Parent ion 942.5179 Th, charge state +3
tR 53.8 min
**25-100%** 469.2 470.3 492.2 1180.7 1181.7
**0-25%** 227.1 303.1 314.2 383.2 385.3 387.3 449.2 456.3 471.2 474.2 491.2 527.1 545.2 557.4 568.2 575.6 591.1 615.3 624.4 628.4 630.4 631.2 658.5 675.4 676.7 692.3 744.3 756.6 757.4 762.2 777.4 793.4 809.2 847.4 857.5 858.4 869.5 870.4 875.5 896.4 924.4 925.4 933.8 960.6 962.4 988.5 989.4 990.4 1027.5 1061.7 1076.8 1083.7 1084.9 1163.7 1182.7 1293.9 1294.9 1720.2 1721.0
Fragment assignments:
- y11+, 1180.7
- y11+ 13C, 1181.7
- y9++, 492.2
- y8+, 869.5
- y7+, 756.6
- y12+, 1293.9
- b5+, 545.2
- y17-H2O++ or y17-NH3++, 925.4
- b5-H2O+, 527.1
- b4-H2O+, 456.3
- y3+, 387.3
- y6+, 628.4
- y20++, 1084.9
- b4+, 474.2
- y11++, 591.1
- y5+, 557.4
- y12+ 13C, 1294.9
- y11-NH3+, 1163.7
- b6+, 658.5
- y8+ 13C, 870.4
- y16+ 13C, 1721.0
- y16+, 1720.2
- y10+, 1083.7
Proposed peptides: {"ELC(cam)AALPGM(ox)FPESIIPTLLQAAVLVR": 0.98}
PTMs: carbamidomethylation on C3 and oxidation on M9
Molecular formula: C128H213N31O36S2
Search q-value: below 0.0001
Precursor neutral mass: 2824.532 Da

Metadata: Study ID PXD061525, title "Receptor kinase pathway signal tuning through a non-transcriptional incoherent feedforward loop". The sample was sourced from Arabidopsis thaliana. Experimental condition: treatment: CLE45 peptide; material: roots; dose: 20 nM; time: 3 h treatment; extract: anti-GFP immunoprecipitate, gel lane 15-250 kDa. The digestion used trypsin. Spectra were acquired on Orbitrap Fusion. Fragment m/z values are accurate only to about 0.5.